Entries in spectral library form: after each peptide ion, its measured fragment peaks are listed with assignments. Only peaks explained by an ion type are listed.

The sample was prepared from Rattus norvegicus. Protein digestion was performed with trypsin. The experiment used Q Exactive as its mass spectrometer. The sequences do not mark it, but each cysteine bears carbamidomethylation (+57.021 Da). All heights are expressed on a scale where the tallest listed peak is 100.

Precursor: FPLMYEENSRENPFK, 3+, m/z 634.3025
"136.076","7" "Imm-Y"
"147.113","10" "y1"
"183.149","30" "internal-PL-CO"
"211.144","21" "internal-PL"
"217.134","27" "a2"
"245.129","21" "b2"
"265.116","3" "internal-YE-CO"
"267.116","8" "internal-MY-CO"
"293.113","3" "internal-YE"
"294.182","4" "y2"
"295.112","4" "internal-MY"
"342.183","5" "internal-PLM"
"358.213","6" "b3"
"391.233","16" "y3"
"487.224","2" "internal-ENSR"
"505.280","3" "y4"
"974.470","2" "y8-NH3"
"991.497","7" "y8"
"1103.499","3" "y9-NH3"
"1120.532","10" "y9"
"1232.560","4" "y10-NH3"
"1249.579","14" "y10"
"1394.637","4" "y11-H2O"
"1395.613","3" "y11-NH3"
"1412.643","66" "y11"
"1493.647","2" "b12-NH3"
"1510.656","18" "b12"
"1525.673","5" "y12-H2O"
"1543.681","100" "y12"
"1638.755","5" "y13-H2O"
"1656.765","69" "y13"
"1753.823","57" "y14"
Conf.: 99%

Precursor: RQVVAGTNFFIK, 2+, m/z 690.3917
"120.081","61" "Imm-F"
"129.102","27" "y1-H2O"
"130.086","8" "y1-NH3"
"147.113","19" "y1"
"216.098","5" "internal-TN"
"242.184","3" "y2-H2O"
"260.196","12" "y2"
"404.724","8" "b8-H2O 2+"
"407.266","3" "y3"
"413.730","3" "b8 2+"
"483.303","2" "b4"
"554.341","4" "b5"
"712.409","2" "b7"
"826.450","32" "b8"
"973.521","48" "b9"
"1120.589","32" "b10"
"1379.771","100" "prec"
Conf.: 99%

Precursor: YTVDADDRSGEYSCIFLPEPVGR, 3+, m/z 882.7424
"199.107","4" "internal-PE-CO"
"227.102","3" "internal-PE"
"232.142","2" "y2"
"233.163","2" "internal-IF-CO"
"237.123","14" "a2"
"247.108","7" "b2-H2O"
"261.160","2" "internal-IF"
"265.118","10" "b2"
"346.175","4" "b3-H2O"
"384.222","2" "y7 2+"
"411.236","3" "y4-NH3"
"428.261","29" "y4"
"605.263","4" "b11 2+"
"654.356","100" "y6"
"677.787","2" "b12-H2O 2+"
"730.309","2" "b13 2+"
"767.435","20" "y7"
"801.313","2" "b14-H2O 2+"
"914.506","38" "y8"
"991.486","3" "y17 2+"
"1027.595","9" "y9"
"1187.616","4" "y10"
"1209.499","12" "b11"
"1372.559","3" "b12"
"1441.583","2" "b13-H2O"
"1459.585","4" "b13"
"1619.616","4" "b14"
"2168.007","14" "y19"
"2283.025","20" "y20"
"2382.107","24" "y21"
"2483.153","6" "y22"
Conf.: 99%